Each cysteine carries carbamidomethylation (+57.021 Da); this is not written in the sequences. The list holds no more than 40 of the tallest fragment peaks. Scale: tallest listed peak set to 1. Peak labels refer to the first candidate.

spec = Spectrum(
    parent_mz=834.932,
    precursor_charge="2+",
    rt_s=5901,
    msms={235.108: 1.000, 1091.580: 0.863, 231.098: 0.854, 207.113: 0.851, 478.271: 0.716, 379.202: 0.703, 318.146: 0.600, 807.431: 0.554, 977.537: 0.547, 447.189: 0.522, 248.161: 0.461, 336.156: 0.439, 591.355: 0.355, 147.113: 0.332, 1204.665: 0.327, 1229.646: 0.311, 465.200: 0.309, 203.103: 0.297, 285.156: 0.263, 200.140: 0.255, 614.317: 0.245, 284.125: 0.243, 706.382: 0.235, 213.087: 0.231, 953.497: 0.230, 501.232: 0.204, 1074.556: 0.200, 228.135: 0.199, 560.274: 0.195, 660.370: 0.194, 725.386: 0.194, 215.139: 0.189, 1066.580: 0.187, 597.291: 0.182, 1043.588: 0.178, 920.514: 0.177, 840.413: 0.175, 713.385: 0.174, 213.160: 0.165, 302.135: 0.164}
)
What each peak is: 147.113 [y(1)]; 200.140 [internal-IN-CO]; 203.103 [internal-TE-CO]; 207.113 [a(2)]; 213.087 [internal-TE-H2O]; 213.160 [internal-IV]; 215.139 [internal-LT]; 228.135 [internal-IN]; 231.098 [internal-TE]; 235.108 [b(2)]; 248.161 [y(2)]; 284.125 [internal-ATE-H2O]; 285.156 [internal-ING]; 302.135 [internal-ATE]; 318.146 [b(3)-H2O]; 336.156 [b(3)]; 379.202 [y(3)]; 447.189 [b(4)-H2O]; 465.200 [b(4)]; 478.271 [y(4)]; 560.274 [b(5)-H2O]; 591.355 [y(5)]; 706.382 [y(6)]; 807.431 [y(7)]; 920.514 [y(8)]; 977.537 [y(9)]; 1074.556 [y(10)-NH3]; 1091.580 [y(10)]; 1204.665 [y(11)]
Match: YATEINGLTDIVMTK
Estimated confidence: high, 99%
Elemental formula: C73H121N17O25S | Calculated mass: 1667.8440 Da | Backbone bonds with an ion: 13 of 14 | Protein: Adenylosuccinate synthetase (purA, P58793) | Position in protein: 315-329

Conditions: Species of origin: Fusobacterium nucleatum subsp. nucleatum ATCC 23726. Sample details: strain: ATCC 23726; material: cells; genome: NZ_CP028109.1. For digestion, trypsin was used. MS/MS on Orbitrap Fusion, fragmentation by HCD.